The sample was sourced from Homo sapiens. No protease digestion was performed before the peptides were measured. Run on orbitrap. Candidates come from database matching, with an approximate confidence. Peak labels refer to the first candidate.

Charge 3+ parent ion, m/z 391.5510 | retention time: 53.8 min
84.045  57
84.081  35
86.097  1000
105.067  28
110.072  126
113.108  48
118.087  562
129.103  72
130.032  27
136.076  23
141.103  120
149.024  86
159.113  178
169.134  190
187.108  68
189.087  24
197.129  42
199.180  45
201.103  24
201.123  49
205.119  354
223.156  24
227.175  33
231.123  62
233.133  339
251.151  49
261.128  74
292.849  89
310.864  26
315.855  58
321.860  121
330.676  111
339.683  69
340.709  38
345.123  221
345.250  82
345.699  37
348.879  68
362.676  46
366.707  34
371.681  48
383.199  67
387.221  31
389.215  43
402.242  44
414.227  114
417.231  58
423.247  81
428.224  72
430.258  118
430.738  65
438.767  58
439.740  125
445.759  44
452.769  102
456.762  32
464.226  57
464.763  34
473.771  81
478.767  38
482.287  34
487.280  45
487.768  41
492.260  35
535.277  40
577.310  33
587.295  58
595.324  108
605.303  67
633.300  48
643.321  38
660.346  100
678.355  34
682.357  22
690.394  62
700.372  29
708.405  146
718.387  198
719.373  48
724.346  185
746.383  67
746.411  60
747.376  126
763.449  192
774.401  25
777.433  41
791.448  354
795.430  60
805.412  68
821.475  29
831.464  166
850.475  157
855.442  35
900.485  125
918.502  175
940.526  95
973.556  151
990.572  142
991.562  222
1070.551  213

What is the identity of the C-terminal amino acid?
Residue: valine (V).

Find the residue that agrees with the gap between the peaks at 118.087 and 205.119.
With a residue mass of 87.032, serine (S) matches the gap of 87.032.

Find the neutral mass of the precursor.
1171.631 Da, i.e. (m/z − 1.00728) × 3.

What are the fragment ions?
{"118.09": "y1", "205.12": "y2", "456.76": "y8^2", "261.13": "b2", "605.30": "b5", "371.68": "b6^2", "855.44": "b7", "428.22": "b7^2", "187.11": "y2-H2O", "197.13": "b2-CH4SO", "678.36": "b6-CH4SO", "724.35": "b6-H2O", "362.68": "b6-H2O^2", "791.45": "b7-CH4SO", "991.56": "b9-CH4SO", "233.13": "a2", "84.05": "imm. E-H2O", "84.08": "imm. K-NH3", "86.10": "imm. L/I", "110.07": "imm. H"}

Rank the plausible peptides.
- M[Oxidation]LSEKHLISV | 99%

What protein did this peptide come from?
SH3KBP1-binding protein 1 (SHKBP1, Q8TBC3), residues 437 to 446.

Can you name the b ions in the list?
b2, b5, b6 and b7.

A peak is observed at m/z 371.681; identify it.
The signal at m/z 371.681 is annotated b6^2: the first 6 residues (MLSEKH), charge 2+.

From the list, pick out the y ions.
y1, y2 and y8.